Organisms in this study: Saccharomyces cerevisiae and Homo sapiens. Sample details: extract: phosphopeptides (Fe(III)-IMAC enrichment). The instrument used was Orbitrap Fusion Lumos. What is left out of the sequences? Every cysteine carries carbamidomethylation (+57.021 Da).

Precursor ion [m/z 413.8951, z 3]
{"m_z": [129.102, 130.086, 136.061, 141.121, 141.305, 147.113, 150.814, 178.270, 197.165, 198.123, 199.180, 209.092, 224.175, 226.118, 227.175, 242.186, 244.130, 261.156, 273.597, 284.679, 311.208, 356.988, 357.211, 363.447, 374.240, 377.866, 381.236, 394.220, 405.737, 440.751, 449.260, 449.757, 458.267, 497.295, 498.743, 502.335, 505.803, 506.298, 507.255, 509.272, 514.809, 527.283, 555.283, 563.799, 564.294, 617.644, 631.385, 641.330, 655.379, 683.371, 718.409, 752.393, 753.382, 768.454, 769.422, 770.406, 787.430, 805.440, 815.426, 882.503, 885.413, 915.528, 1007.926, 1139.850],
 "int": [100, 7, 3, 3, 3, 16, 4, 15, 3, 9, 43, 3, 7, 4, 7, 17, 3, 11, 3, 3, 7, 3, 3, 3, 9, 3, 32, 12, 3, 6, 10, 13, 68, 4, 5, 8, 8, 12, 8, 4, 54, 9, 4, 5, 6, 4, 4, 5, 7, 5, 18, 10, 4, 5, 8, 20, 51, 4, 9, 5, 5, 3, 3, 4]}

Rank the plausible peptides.
IIKS(+79.97)SEKLNK - high, 90%; else IIKSS(+79.97)EKLNK - very low, 10%

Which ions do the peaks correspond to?
147.11 (y1), 261.16 (y2), 374.24 (y3), 502.34 (y4), 718.41 (y6), 885.41 (y7), 507.26 (y8(2+)), 563.80 (y9(2+)), 227.18 (b2), 129.10 (y1-H2O), 130.09 (y1-NH3), 244.13 (y2-NH3), 357.21 (y3-NH3), 787.43 (y7-H3PO4), 394.22 (y7-H3PO4(2+)), 915.53 (y8-H3PO4), 458.27 (y8-H3PO4(2+)), 498.74 (y8-NH3(2+)), 514.81 (y9-H3PO4(2+)), 555.28 (y9-NH3(2+)), 768.45 (b7-H3PO4), 199.18 (a2), 381.24 (precursor-H3PO4(3+)), 242.19 (int. IK), 564.29 (y9(2+) iso1)